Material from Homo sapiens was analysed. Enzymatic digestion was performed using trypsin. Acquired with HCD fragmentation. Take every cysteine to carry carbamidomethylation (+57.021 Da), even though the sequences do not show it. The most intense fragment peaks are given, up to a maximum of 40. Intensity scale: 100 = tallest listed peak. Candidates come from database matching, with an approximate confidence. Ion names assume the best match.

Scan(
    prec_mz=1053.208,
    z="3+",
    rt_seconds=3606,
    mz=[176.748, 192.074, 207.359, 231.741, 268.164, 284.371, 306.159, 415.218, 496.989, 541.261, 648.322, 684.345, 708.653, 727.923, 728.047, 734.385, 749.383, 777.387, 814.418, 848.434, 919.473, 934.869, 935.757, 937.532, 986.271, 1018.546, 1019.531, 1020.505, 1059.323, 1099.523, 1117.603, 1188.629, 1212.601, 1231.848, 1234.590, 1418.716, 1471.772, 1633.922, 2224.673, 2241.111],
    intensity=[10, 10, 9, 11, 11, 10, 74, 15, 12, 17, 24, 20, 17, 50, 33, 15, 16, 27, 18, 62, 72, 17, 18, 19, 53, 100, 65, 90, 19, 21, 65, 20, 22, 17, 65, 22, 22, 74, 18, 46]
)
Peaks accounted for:
y2+ 306.159
y6+ 734.385
y7+ 848.434
y8+ 919.473
y9+ 1018.546
y10+ 1117.603
y11+ 1188.629
b10+ 1099.523
b11+ 1212.601
b14++ 749.383
b19++ 1020.505
b10-H2O++ 541.261
b12-H2O++ 648.322
internal TALE 415.218
Sequences that fit:
  AAYHPDFPTVLTALEIDNAVVANSLIDMR with an M+1 precursor (fairly high)
Modified residues: none
Elemental formula: C141H222N36O44S
Theoretical neutral mass: 3155.5961 Da
Backbone bonds with an ion: 10 of 28
Protein match: Structural maintenance of chromosomes protein 6 (SMC6, Q96SB8)
Position in protein: 578-606
Organism: Homo sapiens